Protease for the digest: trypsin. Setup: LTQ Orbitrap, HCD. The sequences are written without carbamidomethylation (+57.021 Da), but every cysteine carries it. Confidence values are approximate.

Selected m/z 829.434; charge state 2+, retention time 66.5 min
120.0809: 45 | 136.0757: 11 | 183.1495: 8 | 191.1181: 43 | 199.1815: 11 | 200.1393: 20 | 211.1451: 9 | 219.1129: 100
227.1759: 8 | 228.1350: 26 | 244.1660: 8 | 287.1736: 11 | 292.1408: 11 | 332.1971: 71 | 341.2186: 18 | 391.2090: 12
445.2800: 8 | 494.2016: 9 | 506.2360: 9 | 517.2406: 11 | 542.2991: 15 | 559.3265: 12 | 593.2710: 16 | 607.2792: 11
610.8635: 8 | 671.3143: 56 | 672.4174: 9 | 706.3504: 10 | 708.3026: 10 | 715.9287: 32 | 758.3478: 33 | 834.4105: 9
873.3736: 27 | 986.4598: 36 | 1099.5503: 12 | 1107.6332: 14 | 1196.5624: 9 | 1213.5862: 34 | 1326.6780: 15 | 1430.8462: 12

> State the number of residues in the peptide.
It contains 15 residues.

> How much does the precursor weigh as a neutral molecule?
M = (m/z − 1.00728) × 2 = 1656.853 Da.

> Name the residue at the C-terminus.
F (phenylalanine).

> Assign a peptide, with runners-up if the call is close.
1. AFLINLIDSPGHVDF	0.99

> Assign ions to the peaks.
imm F	120.0809
a2	191.1181
LI-CO internal	199.1815
IN-CO internal	200.1393
b2	219.1129
LI internal	227.1759
IN internal	228.1350
PGH internal	292.1408
b3	332.1971
LIN internal	341.2186
PGHV internal	391.2090
b4	445.2800
PGHVD internal	506.2360
y4	517.2406
b5-NH3	542.2991
b5	559.3265
y6	671.3143
y7	758.3478
y8	873.3736
y9	986.4598
y10	1099.5503
y11-NH3	1196.5624
y11	1213.5862
y12	1326.6780

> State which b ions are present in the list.
b2, b3, b4 and b5.

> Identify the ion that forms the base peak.
m/z 219.1129 is due to b2, that is, the first 2 residues (AF), charge 1+.

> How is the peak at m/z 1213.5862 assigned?
What appears at m/z 1213.5862 is y11, namely the last 11 residues (NLIDSPGHVDF), charge 1+.